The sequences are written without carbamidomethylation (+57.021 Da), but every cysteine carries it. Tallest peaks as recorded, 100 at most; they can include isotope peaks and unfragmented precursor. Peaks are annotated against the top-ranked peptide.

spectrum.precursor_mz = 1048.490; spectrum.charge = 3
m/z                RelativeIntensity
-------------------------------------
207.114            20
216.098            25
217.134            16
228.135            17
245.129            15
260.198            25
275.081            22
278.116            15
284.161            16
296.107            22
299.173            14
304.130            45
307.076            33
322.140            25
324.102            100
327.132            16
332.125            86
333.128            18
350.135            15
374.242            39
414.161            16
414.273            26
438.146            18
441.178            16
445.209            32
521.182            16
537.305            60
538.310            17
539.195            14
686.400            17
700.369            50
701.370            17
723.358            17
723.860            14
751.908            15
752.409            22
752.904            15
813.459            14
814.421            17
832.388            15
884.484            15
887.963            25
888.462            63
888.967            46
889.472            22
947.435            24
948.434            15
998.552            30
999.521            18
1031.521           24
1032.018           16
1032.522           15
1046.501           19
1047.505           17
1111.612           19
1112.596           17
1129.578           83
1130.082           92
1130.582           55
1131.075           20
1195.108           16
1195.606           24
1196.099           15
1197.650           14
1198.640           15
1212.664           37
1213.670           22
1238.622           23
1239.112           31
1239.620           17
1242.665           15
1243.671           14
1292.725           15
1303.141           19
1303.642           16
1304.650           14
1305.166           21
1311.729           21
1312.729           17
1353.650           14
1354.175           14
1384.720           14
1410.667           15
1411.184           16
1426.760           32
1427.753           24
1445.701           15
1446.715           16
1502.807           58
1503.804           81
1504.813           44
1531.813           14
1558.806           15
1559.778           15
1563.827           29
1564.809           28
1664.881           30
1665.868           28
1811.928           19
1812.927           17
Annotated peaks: b2 (324.102), y19 2+ 13C (1130.082), y19 2+ (1129.578), y4 (537.305), y19 2+ 13C2 (1130.582), y5 (700.369), y3 (374.242), y10 (1212.664), y12 (1426.760), y14 (1664.881), y8 (998.552), y13 (1563.827), y2 (260.198), y20 2+ 13C (1195.606), y17 2+ (1031.521), y12 13C (1427.753), y21 2+ (1238.622), a2 (296.107), y10 13C (1213.670), y11 (1311.729), y19 2+ 13C3 (1131.075), y22 2+ (1303.141), y9 (1111.612), y15 (1811.928), b3 (438.146), y5 13C (701.370), y11 13C (1312.729), y15 13C (1812.927), y4 13C (538.310), y20 2+ (1195.108), y22 2+ 13C (1303.642), internal YYN (441.178), internal PVS (284.161), b4-H2O (521.182), y17 2+ 13C (1032.018), y17 2+ 13C2 (1032.522), y20 2+ 13C2 (1196.099), y7 (884.484), y24 2+ (1410.667), y6 (813.459), b4 (539.195), y23 2+ (1353.650), internal LNA (299.173)
Best candidate: YCNTESMPVSYFTHDVTLNALYYNIK
How sure: 99%
Competing matches: none
Mods: only the fixed ones
Calculated mass: 3142.4416 Da
Explained intensity: 47%
Bond coverage: 21 of 25
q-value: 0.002
Observed mass: 3142.448 Da

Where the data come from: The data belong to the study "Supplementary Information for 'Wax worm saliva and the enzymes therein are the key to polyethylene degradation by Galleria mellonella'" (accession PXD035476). Organism(s): Galleria mellonella. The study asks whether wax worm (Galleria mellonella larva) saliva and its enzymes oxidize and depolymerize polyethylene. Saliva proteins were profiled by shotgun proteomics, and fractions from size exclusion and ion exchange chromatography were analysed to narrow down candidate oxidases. Saliva diluted in Tris-Cl/NaCl/DTT/glycerol buffer; tryptic peptides separated on Easy-nLC 1000 with PepMap C18 (15 cm), 60 min gradient; Q Exactive HF, data-dependent top-15 HCD, positive mode; Sequest/Proteome Discoverer search. Recorded for this sample: material: saliva; time: larva; medium: beeswax. Cleaved with trypsin. For these measurements the instrument was Q Exactive HF.